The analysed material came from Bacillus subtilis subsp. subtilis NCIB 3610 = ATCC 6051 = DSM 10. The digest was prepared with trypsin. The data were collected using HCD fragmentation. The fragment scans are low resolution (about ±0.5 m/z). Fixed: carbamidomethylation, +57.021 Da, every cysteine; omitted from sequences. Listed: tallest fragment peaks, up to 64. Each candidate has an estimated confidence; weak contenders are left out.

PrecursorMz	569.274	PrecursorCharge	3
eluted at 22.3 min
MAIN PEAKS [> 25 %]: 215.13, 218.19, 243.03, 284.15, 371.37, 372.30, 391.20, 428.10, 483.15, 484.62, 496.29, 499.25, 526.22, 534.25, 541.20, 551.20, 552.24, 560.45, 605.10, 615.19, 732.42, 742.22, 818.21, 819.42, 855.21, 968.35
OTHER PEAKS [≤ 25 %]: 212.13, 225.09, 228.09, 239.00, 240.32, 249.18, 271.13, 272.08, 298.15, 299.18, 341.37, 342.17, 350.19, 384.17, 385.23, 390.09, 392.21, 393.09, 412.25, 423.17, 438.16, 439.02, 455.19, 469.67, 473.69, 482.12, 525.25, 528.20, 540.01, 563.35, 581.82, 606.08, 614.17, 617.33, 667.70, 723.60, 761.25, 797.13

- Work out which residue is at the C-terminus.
  Arginine (R)

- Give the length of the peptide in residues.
  It has 15 residues.

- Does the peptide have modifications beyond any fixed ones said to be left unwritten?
  No modification to report.

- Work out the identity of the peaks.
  [(551.20, "b10²⁺"), (818.21, "y7"), (215.13, "a2"), (243.03, "b2"), (732.42, "y13²⁺"), (581.82, "y10²⁺"), (617.33, "y11²⁺"), (473.69, "y8²⁺"), (455.19, "b4-H2O"), (667.70, "y12²⁺"), (563.35, "precursor-H2O³⁺"), (797.13, "y14²⁺"), (225.09, "b2-H2O")]

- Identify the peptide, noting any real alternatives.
  1. LEETASEKPDSIACR | confident